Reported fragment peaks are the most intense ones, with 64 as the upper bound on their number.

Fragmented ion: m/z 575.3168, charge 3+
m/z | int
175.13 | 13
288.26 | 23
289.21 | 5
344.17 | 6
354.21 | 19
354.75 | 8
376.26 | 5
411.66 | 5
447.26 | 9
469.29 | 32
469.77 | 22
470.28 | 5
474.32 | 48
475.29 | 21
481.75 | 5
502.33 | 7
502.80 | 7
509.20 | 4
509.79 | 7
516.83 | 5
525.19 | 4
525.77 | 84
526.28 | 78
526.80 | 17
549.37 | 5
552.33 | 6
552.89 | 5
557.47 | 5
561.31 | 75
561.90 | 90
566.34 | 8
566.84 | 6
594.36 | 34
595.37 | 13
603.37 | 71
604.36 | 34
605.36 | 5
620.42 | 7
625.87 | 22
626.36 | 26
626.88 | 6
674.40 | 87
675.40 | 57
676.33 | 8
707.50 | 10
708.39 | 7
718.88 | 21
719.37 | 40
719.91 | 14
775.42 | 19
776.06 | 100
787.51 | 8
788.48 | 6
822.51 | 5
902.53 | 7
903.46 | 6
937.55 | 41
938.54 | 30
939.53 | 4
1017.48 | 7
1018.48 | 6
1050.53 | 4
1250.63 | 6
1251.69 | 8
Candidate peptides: {"[+304.2071]-AAFLDDLAEWLR": "99%"}
Modified residues: a TMTpro tag on the N-terminus; Chemical formula: C74[13C]7H123N17[15N]2O22; Calculated monoisotopic mass: 1722.9266 Da; Bonds covered: 11 of 11; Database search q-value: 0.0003; Order not shown by the fragments: none
Marked peaks:
m/z 674.40: y(5)
m/z 525.77: b(7)(2+)
m/z 561.31: b(8)(2+)
m/z 603.37: y(4)
m/z 474.32: y(3)
m/z 937.55: b(6)
m/z 719.37: b(10)(2+)
m/z 594.36: b(3)
m/z 604.36: y(4)+i
m/z 469.29: b(6)(2+)
m/z 938.54: b(6)+i
m/z 288.26: y(2)
m/z 625.87: b(9)(2+)
m/z 354.21: b(4)(2+)
m/z 775.42: b(11)(2+)
m/z 595.37: b(3)+i
m/z 175.13: y(1)
m/z 707.50: b(4)
m/z 447.26: b(2)
m/z 787.51: y(6)
m/z 1017.48: y(8)
m/z 902.53: y(7)
m/z 552.33: b(8)-H2O(2+)
m/z 1250.63: b(9)
m/z 516.83: b(7)-H2O(2+)
m/z 822.51: b(5)
m/z 376.26: b(1)
m/z 1050.53: b(7)
m/z 509.20: y(8)(2+)

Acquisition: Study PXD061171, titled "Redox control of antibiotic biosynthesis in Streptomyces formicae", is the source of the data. The analysed material came from Streptomyces formicae. The sample: material: whole-cell biomass; medium: SFM agar; time: 5 days growth. The proteins underwent trypsin digestion. Fragmentation: CID; instrument: Orbitrap Eclipse. Fragments were measured at unit resolution, so match them within 0.5 m/z.